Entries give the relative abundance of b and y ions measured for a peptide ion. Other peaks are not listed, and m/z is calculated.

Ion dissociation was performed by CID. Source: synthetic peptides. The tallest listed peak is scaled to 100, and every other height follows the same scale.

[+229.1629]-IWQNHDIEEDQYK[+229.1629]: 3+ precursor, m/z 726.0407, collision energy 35
343.254(6) "b1"
376.276(28) "y1"
454.751(13) "b5++"
512.264(100) "b6++"
529.334(5) "b2"
539.339(48) "y2"
568.806(56) "b7++"
633.327(43) "b8++"
657.392(12) "b3"
667.398(42) "y3"
697.849(33) "b9++"
703.344(7) "y9++"
755.362(84) "b10++"
760.365(2) "y10++"
771.435(22) "b4"
782.425(41) "y4"
819.391(63) "b11++"
900.923(28) "b12++"
908.494(10) "b5"
911.467(38) "y5"
917.434(5) "y12++"
1023.521(11) "b6"
1040.510(38) "y6"
1136.605(6) "b7"
1153.594(17) "y7"
1265.648(1) "b8"
1268.621(9) "y8"
1509.717(1) "b10"

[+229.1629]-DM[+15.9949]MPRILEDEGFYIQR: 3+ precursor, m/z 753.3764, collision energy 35
345.197(33) "b1"
673.836(100) "b9++"
726.393(17) "y5"
783.415(33) "y6"
840.402(17) "b12++"
912.457(100) "y7"
921.934(33) "b13++"
957.466(50) "y15++"
1027.484(17) "y8"
1042.505(17) "b15++"

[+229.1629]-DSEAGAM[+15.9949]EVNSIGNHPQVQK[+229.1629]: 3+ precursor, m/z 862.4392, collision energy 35
345.197(5) "b1"
376.276(9) "y1"
414.761(9) "y5++"
483.290(5) "y6++"
504.334(9) "y2"
561.272(9) "b3"
568.822(14) "y8++"
603.403(9) "y3"
625.364(9) "y9++"
632.309(5) "b4"
668.880(9) "y10++"
689.330(5) "b5"
725.902(5) "y11++"
731.461(9) "y4"
760.367(14) "b6"
775.436(9) "y12++"
828.514(100) "y5"
839.957(5) "y13++"
879.402(18) "b15++"
965.573(5) "y6"
977.504(5) "y16++"
1013.023(9) "y17++"
1036.445(9) "b8"
1041.492(5) "b18++"
1105.521(9) "b19++"
1121.060(9) "y19++"
1135.514(9) "b9"
1136.637(18) "y8"
1249.721(14) "y9"

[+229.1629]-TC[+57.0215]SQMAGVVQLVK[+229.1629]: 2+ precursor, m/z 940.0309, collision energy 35
331.218(7) "b1"
376.276(51) "y1"
457.815(5) "y6++"
475.344(23) "y2"
491.249(7) "b2"
578.281(11) "b3"
587.365(2) "y9++"
588.428(25) "y3"
694.910(4) "y11++"
706.339(32) "b4"
716.487(32) "y4"
774.926(2) "y12++"
815.555(39) "y5"
837.380(33) "b5"
908.417(100) "b6"
914.624(12) "y6"
965.438(28) "b7"
971.645(35) "y7"
1042.682(26) "y8"
1064.507(51) "b8"
1163.575(37) "b9"
1173.723(21) "y9"
1291.634(30) "b10"
1301.781(5) "y10"
1388.813(12) "y11"
1404.718(28) "b11"
1503.786(44) "b12"
1548.844(11) "y12"